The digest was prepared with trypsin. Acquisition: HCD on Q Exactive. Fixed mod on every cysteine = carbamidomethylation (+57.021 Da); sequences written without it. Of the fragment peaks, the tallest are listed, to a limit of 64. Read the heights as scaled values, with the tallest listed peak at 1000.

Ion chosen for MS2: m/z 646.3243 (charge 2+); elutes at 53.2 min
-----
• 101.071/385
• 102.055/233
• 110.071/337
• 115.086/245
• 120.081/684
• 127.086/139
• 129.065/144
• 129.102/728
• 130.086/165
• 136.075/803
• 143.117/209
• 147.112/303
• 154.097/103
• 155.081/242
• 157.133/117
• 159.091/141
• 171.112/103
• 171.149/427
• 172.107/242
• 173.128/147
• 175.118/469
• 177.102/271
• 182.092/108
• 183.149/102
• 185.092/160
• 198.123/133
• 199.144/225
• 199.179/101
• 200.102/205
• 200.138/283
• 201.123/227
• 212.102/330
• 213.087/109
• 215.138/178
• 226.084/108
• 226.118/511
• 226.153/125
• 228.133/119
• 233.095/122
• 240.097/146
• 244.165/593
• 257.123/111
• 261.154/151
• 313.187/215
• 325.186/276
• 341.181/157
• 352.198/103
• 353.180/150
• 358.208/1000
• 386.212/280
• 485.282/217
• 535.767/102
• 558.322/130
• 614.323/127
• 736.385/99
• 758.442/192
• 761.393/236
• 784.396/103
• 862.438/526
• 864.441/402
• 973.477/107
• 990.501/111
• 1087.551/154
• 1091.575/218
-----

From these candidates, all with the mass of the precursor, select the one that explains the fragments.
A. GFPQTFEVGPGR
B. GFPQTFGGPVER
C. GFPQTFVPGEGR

Final answer: A, GFPQTFEVGPGR. Ion types: b and y; matched: 8 for A, 6 for B and 6 for C.

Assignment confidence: 99%
Marked peaks:
- imm(Q), 101.071
- imm(E), 102.055
- imm(F), 120.081
- y1, 175.118
- a2, 177.102
- internal GPG, 212.102
- y4, 386.212
- y5, 485.282
- y10-17^2, 535.767
- y6, 614.323
- y7, 761.393
- y8, 862.438
- y9-17, 973.477
- y9, 990.501
- y10, 1087.551
Probably mixed in: QAGLYSISLPNK, charge 2, m/z 645.86; its peaks: y1 147.112, b2 200.102, b3 257.123, y2 261.154, y3 358.208, y5 558.322, y7 758.442